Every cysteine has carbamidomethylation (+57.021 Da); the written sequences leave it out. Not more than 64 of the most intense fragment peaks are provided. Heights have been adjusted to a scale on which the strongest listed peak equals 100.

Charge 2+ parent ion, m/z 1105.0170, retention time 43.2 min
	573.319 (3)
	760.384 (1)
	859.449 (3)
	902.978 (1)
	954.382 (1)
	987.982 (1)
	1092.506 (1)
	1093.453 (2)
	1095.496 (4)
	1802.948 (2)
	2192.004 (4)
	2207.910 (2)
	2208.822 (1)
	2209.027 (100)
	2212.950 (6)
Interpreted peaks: 573.319 -> y5 | 859.449 -> y8 | 1093.453 -> b11 | 2209.027 -> precursor
Top candidate: FGLECGGSDGLSGITANPMLGR
How sure: 0.60
Observed mass: 2208.019 Da

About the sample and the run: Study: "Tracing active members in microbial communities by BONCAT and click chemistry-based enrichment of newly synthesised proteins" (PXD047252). Species listed for the study: Saccharomyces cerevisiae and Escherichia coli str. K-12 substr. W3110. The peptides result from digestion with trypsin. Instrument = Bruker Daltonics timsTOF series.